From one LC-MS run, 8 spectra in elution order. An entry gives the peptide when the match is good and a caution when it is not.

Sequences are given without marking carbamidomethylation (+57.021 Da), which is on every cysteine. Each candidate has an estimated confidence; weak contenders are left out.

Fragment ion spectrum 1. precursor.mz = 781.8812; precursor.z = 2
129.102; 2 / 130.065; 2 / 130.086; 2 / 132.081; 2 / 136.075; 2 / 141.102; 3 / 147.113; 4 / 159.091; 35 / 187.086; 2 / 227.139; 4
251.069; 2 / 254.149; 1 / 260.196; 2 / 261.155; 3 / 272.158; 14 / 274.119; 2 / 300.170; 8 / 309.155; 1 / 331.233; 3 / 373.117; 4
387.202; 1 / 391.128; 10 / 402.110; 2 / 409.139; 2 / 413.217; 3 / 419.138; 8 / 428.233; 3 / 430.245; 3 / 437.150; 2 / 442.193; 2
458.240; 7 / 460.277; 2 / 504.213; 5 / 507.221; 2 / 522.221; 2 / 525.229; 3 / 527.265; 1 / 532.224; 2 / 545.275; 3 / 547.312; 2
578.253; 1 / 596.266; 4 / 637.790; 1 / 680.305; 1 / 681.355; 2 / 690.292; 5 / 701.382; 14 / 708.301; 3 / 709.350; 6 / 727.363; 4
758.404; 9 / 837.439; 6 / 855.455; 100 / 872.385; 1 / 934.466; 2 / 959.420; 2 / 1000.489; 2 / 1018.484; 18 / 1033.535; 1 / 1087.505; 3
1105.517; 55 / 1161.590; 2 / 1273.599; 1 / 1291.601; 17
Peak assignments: 147.113 y1+ +K, 260.196 y2+ +L, 331.233 y3+ +A, 460.277 y4+ +E, 547.312 y5+ +S, 701.382 y7+ +PG, 758.404 y8+ +G, 855.455 y9+ +P, 428.233 y9++, 1018.484 y10+ +M(diox), 1105.517 y11+ +S, 1291.601 y12+ +W, 272.158 b3+ +SAL, 458.240 b4+ +W, 545.275 b5+ +S, 708.301 b6+ +M(diox), 959.420 b9+ +PGP, 129.102 y1-H2O+, 130.086 y1-NH3+, 837.439 y9-H2O+, 1087.505 y11-H2O+, 1273.599 y12-H2O+, 637.790 y12-NH3++, 254.149 b3-H2O+, 527.265 b5-H2O+, 690.292 b6-H2O+, 430.245 a4+, 680.305 a6+, 251.069 internal SM(diox), 274.119 internal WS, 300.170 internal LW, 309.155 internal PGPG, 387.202 internal LWS, 419.138 internal WSM(diox)-H2O, 437.150 internal WSM(diox), 442.193 internal PGSEA, 525.229 internal PGPGSE, 159.091 imm. W
Best hit: SALWSM(diox)PGPGSEALK
Estimated confidence: 0.90
PTMs: dioxidation on M6
Elemental formula: C68H107N17O23S
Order not fixed by the main ion series: S1-L3

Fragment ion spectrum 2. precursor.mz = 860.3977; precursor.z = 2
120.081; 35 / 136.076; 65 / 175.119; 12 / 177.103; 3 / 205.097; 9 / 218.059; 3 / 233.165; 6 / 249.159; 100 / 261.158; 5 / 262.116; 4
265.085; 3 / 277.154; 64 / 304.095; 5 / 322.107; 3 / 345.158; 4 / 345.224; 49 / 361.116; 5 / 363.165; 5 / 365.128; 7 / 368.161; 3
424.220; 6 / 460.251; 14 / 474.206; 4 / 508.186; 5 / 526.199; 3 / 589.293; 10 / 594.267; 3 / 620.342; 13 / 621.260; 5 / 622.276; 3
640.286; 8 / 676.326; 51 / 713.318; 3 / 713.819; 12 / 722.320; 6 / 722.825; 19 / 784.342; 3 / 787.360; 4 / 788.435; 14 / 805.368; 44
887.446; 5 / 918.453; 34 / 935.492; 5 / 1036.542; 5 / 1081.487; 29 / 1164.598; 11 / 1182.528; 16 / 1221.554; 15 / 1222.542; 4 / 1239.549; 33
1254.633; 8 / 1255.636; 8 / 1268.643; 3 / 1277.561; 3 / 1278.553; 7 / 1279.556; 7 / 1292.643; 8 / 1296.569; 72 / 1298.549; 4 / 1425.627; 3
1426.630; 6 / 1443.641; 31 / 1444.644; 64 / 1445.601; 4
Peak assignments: 175.119 y1+ +R, 345.224 y3+ +GL, 460.251 y4+ +D, 589.293 y5+ +E, 676.326 y6+ +S, 805.368 y7+ +E, 918.453 y8+ +L, 1081.487 y9+ +M(diox), 1182.528 y10+ +T, 1239.549 y11+ +G, 1296.569 y12+ +G, 1443.641 y13+ +F, 722.320 y13++, 277.154 b2+ +YL, 424.220 b3+ +F, 787.360 y7-H2O+, 1278.553 y12-H2O+, 1279.556 y12-NH3+, 1425.627 y13-H2O+, 713.318 y13-H2O++, 249.159 a2+, 177.103 internal FG-CO, 205.097 internal FG, 233.165 internal LF-CO, 261.158 internal LF, 262.116 internal FGG, 265.085 internal TM(diox), 304.095 internal GTM(diox)-H2O, 322.107 internal GTM(diox), 363.165 internal FGGT, 120.081 imm. F, 136.076 imm. Y, 1426.630 y13-H2O+ isotope
Best hit: YLFGGTM(diox)LESEDGLR
Estimated confidence: 0.90
PTMs: dioxidation on M7
Elemental formula: C74H114N18O27S
Order not fixed by the main ion series: Y1-L2, G13-L14

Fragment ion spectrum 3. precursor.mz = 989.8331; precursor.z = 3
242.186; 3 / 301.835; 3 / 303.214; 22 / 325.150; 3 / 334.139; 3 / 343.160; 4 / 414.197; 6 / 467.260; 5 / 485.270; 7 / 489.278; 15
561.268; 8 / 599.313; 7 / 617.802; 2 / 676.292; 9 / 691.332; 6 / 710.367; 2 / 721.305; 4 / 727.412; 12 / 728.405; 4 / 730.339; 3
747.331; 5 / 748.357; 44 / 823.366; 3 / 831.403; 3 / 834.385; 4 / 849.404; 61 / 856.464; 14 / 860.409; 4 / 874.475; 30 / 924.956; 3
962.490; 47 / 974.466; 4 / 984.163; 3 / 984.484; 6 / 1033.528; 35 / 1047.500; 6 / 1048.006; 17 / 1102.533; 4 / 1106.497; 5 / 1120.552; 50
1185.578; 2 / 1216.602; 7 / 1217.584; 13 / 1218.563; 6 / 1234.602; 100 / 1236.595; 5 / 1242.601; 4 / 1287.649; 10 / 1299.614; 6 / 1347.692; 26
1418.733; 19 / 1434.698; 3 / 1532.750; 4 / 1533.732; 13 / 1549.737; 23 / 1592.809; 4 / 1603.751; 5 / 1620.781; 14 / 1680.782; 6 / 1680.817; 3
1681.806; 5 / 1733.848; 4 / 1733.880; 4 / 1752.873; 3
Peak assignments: 1033.528 y10+, 1120.552 y11+ +S, 727.412 b7+, 874.475 b8+ +F, 1102.533 y11-H2O+, 856.464 b8-H2O+, 1287.649 b12-NH3+
Best hit: KAVMVPTFLTDTPTGLSSSKDGTSLAGER with an M+1 precursor
Estimated confidence: 0.30
Not ruled out: VQHDGDTAALATRVANERSLGLEMGAER (0.05); something unlisted (0.65)
More than one peptide fits the precursor and some of the fragments.

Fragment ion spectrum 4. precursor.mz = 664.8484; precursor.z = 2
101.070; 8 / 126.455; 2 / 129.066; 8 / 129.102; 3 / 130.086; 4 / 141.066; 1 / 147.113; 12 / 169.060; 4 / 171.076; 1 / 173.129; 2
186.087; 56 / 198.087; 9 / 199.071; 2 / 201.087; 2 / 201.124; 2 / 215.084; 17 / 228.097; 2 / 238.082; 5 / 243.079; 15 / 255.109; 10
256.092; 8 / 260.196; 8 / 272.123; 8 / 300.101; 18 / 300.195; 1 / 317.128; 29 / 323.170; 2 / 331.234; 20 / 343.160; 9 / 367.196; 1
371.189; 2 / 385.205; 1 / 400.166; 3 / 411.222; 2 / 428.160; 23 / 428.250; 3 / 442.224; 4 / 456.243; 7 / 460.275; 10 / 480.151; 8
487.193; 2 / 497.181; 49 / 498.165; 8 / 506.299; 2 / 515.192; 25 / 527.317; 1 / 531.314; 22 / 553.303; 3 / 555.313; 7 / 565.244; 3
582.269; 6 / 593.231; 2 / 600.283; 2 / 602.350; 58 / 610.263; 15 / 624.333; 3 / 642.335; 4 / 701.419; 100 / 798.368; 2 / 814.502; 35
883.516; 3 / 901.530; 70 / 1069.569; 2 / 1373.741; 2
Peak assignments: 147.113 y1+ +K, 260.196 y2+ +L, 331.234 y3+ +A, 460.275 y4+ +E, 531.314 y5+ +A, 602.350 y6+ +A, 701.419 y7+ +V, 814.502 y8+ +I, 901.530 y9+ +S, 317.128 b3+ +CVG, 428.160 b4+ +Q(-nh3), 515.192 b5+ +S, 129.102 y1-H2O+, 130.086 y1-NH3+, 883.516 y9-H2O+, 497.181 b5-H2O+, 498.165 b5-NH3+, 610.263 b6-H2O+, 400.166 a4+, 487.193 a5+, 141.066 internal GQ(-nh3)-CO, 169.060 internal GQ(-nh3), 171.076 internal Q(-nh3)S-CO, 173.129 internal SI-CO, 199.071 internal Q(-nh3)S, 201.087 internal AE, 201.124 internal SI, 238.082 internal GQ(-nh3)S-H2O, 256.092 internal GQ(-nh3)S, 272.123 internal AAE, 343.160 internal AAEA, 371.189 internal VAAE, 385.205 internal AEAL, 411.222 internal Q(-nh3)SIV
Best hit: CVGQ(-nh3)SIVAAEALK
Estimated confidence: 0.65
Not ruled out: something unlisted (0.35)

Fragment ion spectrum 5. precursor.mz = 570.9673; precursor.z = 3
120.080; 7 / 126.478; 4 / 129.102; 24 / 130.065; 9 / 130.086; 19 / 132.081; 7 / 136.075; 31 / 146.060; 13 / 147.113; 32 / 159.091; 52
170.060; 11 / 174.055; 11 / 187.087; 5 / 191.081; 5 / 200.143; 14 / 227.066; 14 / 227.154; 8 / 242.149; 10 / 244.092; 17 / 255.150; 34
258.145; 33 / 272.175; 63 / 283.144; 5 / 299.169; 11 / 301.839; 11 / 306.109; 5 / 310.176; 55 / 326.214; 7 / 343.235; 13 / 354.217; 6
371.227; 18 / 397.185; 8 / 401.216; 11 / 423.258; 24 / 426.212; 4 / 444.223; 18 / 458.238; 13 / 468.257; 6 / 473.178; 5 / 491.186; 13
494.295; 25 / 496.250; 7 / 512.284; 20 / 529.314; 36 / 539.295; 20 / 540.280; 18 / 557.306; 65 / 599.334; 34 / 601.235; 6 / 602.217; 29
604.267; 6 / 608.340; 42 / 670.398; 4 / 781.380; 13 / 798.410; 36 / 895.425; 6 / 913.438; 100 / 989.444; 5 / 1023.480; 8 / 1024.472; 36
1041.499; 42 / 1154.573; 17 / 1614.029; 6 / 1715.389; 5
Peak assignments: 147.113 y1+ +K, 310.176 y2+ +Y, 423.258 y3+ +L, 494.295 y4+ +A, 608.340 y5+ +N, 798.410 y6+ +W(kyn), 913.438 y7+ +D, 1041.499 y8+ +Q, 1154.573 y9+ +I, 401.216 b3+ +WLT, 458.238 b4+ +G, 557.306 b5+ +V, 670.398 b6+ +I, 129.102 y1-H2O+, 130.086 y1-NH3+, 781.380 y6-NH3+, 895.425 y7-H2O+, 1023.480 y8-H2O+, 1024.472 y8-NH3+, 539.295 b5-H2O+, 272.175 a2+, 529.314 a5+, 242.149 internal IQ, 244.092 internal QD, 258.145 internal TGV, 299.169 internal NAL, 306.109 internal DW(kyn), 371.227 internal LTGV, 491.186 internal DW(kyn)NA, 136.075 imm. Y, 159.091 imm. W
Best hit: WLTGVIQDW(kyn)NALYK
Estimated confidence: 0.90
PTMs: oxidation to kynurenine on W9
Elemental formula: C81H119N19O22
Order not fixed by the main ion series: W1-T3

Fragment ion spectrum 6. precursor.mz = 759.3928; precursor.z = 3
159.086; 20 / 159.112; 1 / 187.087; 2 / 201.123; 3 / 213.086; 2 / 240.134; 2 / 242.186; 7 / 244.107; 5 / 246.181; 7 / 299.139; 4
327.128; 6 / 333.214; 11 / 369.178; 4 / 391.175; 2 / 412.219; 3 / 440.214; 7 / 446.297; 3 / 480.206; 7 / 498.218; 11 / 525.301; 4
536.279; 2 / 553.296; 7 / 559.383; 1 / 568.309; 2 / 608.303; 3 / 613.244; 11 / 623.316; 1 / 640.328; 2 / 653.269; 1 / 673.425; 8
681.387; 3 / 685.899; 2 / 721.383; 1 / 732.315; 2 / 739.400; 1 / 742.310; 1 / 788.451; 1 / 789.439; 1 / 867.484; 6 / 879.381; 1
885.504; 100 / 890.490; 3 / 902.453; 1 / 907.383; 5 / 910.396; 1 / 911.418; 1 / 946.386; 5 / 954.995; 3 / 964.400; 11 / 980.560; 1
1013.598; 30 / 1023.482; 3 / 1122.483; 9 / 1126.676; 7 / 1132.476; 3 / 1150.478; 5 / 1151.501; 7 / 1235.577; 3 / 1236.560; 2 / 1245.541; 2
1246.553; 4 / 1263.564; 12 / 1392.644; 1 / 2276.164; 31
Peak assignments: 246.181 y2+ +VK, 333.214 y3+ +S, 446.297 y4+ +L, 559.383 y5+ +L, 673.425 y6+ +N, 788.451 y7+ +D, 885.504 y8+ +P, 1013.598 y9+ +K, 1126.676 y10+ +L, 369.178 b3+ +(pyro)-EEK, 498.218 b4+ +E, 613.244 b5+ +D, 907.383 b7+ +FF, 964.400 b8+ +G, 1150.478 b9+ +W, 1263.564 b10+ +L, 867.484 y8-H2O+, 480.206 b4-H2O+, 742.310 b6-H2O+, 946.386 b8-H2O+, 1132.476 b9-H2O+, 1245.541 b10-H2O+, 1246.553 b10-NH3+, 213.086 a2+, 1122.483 a9+, 1235.577 a10+, 2276.164 precursor+, 201.123 internal LS, 242.186 internal LK, 244.107 internal GW, 327.128 internal PDN, 391.175 internal FGW, 440.214 internal PDNL, 553.296 internal PDNLL, 640.328 internal PDNLLS
Best hit: (pyro)-EEKEDFFGWLKPDNLLSVK
Estimated confidence: 0.70
Not ruled out: something unlisted (0.30)

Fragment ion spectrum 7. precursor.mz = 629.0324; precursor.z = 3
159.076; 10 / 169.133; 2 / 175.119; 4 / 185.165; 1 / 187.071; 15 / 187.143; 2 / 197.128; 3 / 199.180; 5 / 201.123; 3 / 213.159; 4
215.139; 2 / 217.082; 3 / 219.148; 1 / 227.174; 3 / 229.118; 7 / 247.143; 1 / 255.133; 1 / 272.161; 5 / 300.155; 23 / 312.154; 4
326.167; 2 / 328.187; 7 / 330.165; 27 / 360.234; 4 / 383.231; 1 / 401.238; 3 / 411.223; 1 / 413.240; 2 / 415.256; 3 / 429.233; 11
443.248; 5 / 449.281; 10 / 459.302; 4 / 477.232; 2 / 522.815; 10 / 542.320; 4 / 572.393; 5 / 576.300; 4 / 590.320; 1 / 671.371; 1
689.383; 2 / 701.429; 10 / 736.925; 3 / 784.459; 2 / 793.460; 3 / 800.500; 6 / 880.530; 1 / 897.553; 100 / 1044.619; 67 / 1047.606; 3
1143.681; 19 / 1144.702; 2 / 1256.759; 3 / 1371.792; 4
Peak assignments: 175.119 y1+ +R, 360.234 y3+ +GK, 459.302 y4+ +V, 572.393 y5+ +I, 701.429 y6+ +E, 800.500 y7+ +V, 897.553 y8+ +P, 449.281 y8++, 1044.619 y9+ +F, 522.815 y9++, 1143.681 y10+ +V, 1256.759 y11+ +L, 1371.792 y12+ +D, 736.925 y13++ +T, 793.460 y14++ +L, 187.071 b2+ +DA, 300.155 b3+ +I, 413.240 b4+ +L, 880.530 y8-NH3+, 784.459 y14-H2O++, 159.076 a2+, 272.161 a3+, 169.133 internal PV-CO, 185.165 internal LV-CO, 187.143 internal LT-CO, 197.128 internal PV, 199.180 internal IL-CO, 201.123 internal DL-CO, 213.159 internal LV, 215.139 internal LT, 217.082 internal TD, 219.148 internal VF-CO, 227.174 internal IL, 229.118 internal DL, 247.143 internal VF, 312.154 internal LTD-H2O, 328.187 internal DLV, 330.165 internal LTD, 429.233 internal TDLV, 443.248 internal ILTD
Best hit: DAILTDLVFPVEIVGKR
Estimated confidence: 0.99
PTMs: none
Elemental formula: C87H145N21O25
Termini: one end was not made by the enzyme
Order not fixed by the main ion series: D1-A2, G15-K16

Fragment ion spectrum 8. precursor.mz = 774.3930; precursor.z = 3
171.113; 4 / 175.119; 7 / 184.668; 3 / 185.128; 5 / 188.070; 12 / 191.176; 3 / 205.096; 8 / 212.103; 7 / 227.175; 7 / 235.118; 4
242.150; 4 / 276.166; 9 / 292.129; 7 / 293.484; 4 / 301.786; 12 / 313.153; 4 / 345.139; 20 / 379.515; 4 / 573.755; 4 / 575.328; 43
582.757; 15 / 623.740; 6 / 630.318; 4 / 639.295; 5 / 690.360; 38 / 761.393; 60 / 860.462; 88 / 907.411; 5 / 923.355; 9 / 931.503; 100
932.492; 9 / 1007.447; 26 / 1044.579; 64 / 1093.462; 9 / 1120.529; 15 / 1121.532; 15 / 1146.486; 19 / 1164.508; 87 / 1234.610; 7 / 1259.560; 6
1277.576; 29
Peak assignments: 175.119 y1+ +R, 276.166 y2+ +T, 575.328 y4+ +WI, 690.360 y5+ +D, 761.393 y6+ +A, 860.462 y7+ +V, 931.503 y8+ +A, 1044.579 y9+ +L, 923.355 b8+, 1093.462 b10+ +LG, 1164.508 b11+ +A, 582.757 b11++, 1277.576 b12+ +I, 639.295 b12++, 1146.486 b11-H2O+, 573.755 b11-H2O++, 1259.560 b12-H2O+, 171.113 internal LG, 185.128 internal AI, 227.175 internal IL, 235.118 internal HP, 242.150 internal LGA
Best hit: EWGHPSDNLGAILAVADWITR
Estimated confidence: 0.99
PTMs: none
Elemental formula: C105H157N29O31
Termini: one end was not made by the enzyme
Order not fixed by the main ion series: E1-N8, L9-G10, W18-I19

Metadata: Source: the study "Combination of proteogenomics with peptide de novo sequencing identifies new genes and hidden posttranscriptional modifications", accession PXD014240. The sample derives from Sordaria macrospora. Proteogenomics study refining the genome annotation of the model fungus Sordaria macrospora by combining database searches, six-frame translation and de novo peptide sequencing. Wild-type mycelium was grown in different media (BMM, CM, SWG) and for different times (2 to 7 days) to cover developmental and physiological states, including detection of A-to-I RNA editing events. Enzymatic digestion was performed using trypsin.